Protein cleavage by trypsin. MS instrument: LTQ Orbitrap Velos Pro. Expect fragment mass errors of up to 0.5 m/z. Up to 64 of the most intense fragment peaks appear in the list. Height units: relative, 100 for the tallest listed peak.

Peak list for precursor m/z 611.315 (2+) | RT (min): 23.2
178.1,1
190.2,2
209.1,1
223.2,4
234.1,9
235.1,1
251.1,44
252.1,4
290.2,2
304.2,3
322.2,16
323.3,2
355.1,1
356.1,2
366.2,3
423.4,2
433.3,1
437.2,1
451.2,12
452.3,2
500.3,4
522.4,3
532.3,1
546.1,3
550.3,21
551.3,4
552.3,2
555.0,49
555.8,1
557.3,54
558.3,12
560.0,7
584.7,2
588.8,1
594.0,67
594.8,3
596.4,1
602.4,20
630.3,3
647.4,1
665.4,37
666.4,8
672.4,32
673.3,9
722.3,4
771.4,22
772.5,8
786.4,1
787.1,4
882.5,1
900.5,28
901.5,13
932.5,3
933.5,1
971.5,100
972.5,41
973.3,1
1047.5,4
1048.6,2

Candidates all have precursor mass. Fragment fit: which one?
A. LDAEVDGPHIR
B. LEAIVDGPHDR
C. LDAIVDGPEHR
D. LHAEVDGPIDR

D.

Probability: 0.99
Ions assigned:
y9	971.5
y5	557.3
y10++	555.0
b2	251.1
y9 iso1	972.5
b6	665.4
y6	672.4
y8	900.5
y7	771.4
b5	550.3
p-H2O++	602.4
b3	322.2
y8 iso1	901.5
y5 iso1	558.3
b4	451.2
y6 iso1	673.3
b6 iso1	666.4
y7 iso1	772.5
b5 iso1	551.3
a2	223.2
b10	1047.5
y4	500.3
b7	722.3
b9	932.5
b3-H2O	304.2
a5	522.4
b4 iso1	452.3
b10 iso1	1048.6
y2	290.2
b4-H2O	433.3
b9 iso1	933.5
b5-H2O	532.3